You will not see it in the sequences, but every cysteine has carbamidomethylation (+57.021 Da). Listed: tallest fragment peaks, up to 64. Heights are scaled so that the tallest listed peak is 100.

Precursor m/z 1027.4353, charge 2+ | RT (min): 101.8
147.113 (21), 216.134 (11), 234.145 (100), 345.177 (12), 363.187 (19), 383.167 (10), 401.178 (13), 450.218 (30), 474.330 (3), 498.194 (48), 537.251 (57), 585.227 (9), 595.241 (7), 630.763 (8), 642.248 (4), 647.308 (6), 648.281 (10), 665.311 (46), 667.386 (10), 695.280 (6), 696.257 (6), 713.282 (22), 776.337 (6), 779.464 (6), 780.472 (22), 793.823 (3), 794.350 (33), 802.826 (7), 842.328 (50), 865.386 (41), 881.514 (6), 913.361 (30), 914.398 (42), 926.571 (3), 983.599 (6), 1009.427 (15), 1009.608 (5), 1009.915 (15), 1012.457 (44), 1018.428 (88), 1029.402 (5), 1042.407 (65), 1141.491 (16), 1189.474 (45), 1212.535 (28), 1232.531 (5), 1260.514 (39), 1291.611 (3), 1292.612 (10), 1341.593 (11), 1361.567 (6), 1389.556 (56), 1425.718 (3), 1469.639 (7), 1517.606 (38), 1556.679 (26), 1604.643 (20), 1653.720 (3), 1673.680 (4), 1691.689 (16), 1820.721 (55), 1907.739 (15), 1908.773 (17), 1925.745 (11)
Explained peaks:
m/z 147.113: y1
m/z 234.145: y2
m/z 363.187: y3
m/z 450.218: y4
m/z 537.251: y5
m/z 665.311: y6
m/z 794.350: y7
m/z 865.386: y8
m/z 1012.457: y9
m/z 1141.491: y10
m/z 1212.535: y11
m/z 1341.593: y12
m/z 1469.639: y14
m/z 1556.679: y15
m/z 914.398: y17²⁺
m/z 383.167: b3
m/z 498.194: b4
m/z 585.227: b5
m/z 642.248: b6
m/z 713.282: b7
m/z 842.328: b8
m/z 913.361: b9
m/z 1042.407: b10
m/z 1189.474: b11
m/z 595.241: b11²⁺
m/z 1260.514: b12
m/z 630.763: b12²⁺
m/z 1389.556: b13
m/z 695.280: b13²⁺
m/z 1517.606: b14
m/z 1604.643: b15
m/z 802.826: b15²⁺
m/z 1691.689: b16
m/z 1820.721: b17
m/z 1907.739: b18
m/z 216.134: y2-H2O
m/z 345.177: y3-H2O
m/z 648.281: y6-NH3
m/z 776.337: y7-H2O
m/z 696.257: b7-NH3
m/z 793.823: b15-H2O²⁺
m/z 1673.680: b16-H2O
m/z 1361.567: a13
m/z 1018.428: precursor-H2O²⁺
Match: [Gln->pyro-Glu]-QDRDSGAEAEFAEQSSESK (near certain)
Modified residues: cyclisation to pyroglutamate on the N-terminus
Precursor mass error: +2.5 ppm
Share of listed intensity explained: 88%
Measured neutral mass: 2052.856 Da
Residues the ladder does not order: Q1-D2

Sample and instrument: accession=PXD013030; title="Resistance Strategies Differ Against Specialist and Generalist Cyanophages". Sample conditions: organism: Synechococcus; treatment: cyanophage infection. Digested with trypsin. Precursors were fragmented using HCD; instrument: Q Exactive.